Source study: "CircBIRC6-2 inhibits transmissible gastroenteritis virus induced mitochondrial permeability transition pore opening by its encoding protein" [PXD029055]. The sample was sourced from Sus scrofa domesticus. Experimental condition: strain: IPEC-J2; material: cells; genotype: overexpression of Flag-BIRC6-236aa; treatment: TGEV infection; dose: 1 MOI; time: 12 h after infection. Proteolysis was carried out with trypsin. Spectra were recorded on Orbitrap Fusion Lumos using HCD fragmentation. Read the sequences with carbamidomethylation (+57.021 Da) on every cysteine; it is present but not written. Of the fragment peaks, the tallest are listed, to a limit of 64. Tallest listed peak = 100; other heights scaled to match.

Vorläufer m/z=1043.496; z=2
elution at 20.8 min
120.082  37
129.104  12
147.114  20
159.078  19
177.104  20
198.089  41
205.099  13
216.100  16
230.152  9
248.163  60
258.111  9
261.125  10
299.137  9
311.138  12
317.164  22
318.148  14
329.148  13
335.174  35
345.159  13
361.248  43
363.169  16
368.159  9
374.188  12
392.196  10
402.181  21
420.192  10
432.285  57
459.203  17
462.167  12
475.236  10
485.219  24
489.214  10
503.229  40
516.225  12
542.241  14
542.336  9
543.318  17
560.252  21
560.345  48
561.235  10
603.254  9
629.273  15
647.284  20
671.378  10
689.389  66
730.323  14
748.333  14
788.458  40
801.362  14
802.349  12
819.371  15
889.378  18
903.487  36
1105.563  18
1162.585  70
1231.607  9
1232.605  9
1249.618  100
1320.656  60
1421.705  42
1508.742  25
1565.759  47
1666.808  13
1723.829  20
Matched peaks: 120.082 -> imm F, 129.104 -> y1-H2O, 147.114 -> y1, 159.078 -> b2, 177.104 -> int. GF-CO, 198.089 -> b3-H2O, 205.099 -> int. GF, 216.100 -> b3, 230.152 -> y2-H2O, 248.163 -> y2, 258.111 -> int. EQ, 311.138 -> int. EQA-H2O, 329.148 -> int. EQA, 335.174 -> a4, 345.159 -> b4-H2O, 361.248 -> y3, 363.169 -> b4, 392.196 -> a5, 402.181 -> b5-H2O, 420.192 -> b5, 432.285 -> y4, 462.167 -> int. SGW[Oxidation]D, 503.229 -> b6-H2O, 542.336 -> y5-H2O, 543.318 -> y5-NH3, 560.252 -> b7-H2O, 560.345 -> y5, 647.284 -> b8-H2O, 671.378 -> y6-H2O, 689.389 -> y6, 748.333 -> b9-H2O, 788.458 -> y7, 819.371 -> b10-H2O, 903.487 -> y8, 1105.563 -> y9, 1162.585 -> y10, 1231.607 -> y11-H2O, 1232.605 -> y11-H2O 13C, 1249.618 -> y11, 1320.656 -> y12, 1421.705 -> y13, 1508.742 -> y14, 1565.759 -> y15, 1666.808 -> y16, 1723.829 -> y17
ID: GTGFGTGSTASGW[Oxidation]DVEQALTK
Posterior probability: 0.90
Other candidates: -
PTMs: oxidation on W13 | Monoisotopic mass: 2084.9651 Da | Bonds covered: 19 of 20 | Neutral mass: 2084.977 Da | Residues whose order the peaks leave open: G1-T2